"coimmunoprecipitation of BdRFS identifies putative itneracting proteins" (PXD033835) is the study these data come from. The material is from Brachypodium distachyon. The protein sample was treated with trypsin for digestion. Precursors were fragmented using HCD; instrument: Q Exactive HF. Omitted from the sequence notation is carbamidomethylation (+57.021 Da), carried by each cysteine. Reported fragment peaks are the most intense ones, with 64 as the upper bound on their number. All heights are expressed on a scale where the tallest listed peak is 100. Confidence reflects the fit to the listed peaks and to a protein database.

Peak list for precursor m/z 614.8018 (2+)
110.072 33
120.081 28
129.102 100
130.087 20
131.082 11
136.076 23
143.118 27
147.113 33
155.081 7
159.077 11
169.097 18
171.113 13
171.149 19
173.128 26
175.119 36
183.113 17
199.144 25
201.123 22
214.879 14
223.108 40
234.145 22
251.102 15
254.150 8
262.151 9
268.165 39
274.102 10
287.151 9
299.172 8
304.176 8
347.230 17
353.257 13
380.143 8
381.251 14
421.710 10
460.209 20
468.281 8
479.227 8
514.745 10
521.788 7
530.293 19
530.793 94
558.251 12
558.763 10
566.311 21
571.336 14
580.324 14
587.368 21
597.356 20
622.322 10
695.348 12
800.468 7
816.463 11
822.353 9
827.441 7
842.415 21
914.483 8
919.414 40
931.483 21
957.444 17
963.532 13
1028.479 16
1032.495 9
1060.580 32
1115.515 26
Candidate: ISADFDNYRK
Confidence: 0.99
Alternatives: none
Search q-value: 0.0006; From protein: GrpE protein homolog (LOC100822460, I1IBH9); Residues: 160-169; Species: Brachypodium distachyon; Stretches of unproven order: N7-R9
Peak annotations: 120.08 = immonium F, 129.10 = y1-H2O, 130.09 = y1-NH3, 136.08 = immonium Y, 147.11 = y1, 173.13 = a2, 183.11 = b2-H2O, 201.12 = b2, 254.15 = b3-H2O, 274.10 = internal SAD, 421.71 = y6²⁺, 479.23 = y7²⁺, 514.75 = y8²⁺, 580.32 = y4, 695.35 = y5, 842.42 = y6, 957.44 = y7, 1028.48 = y8, 1115.52 = y9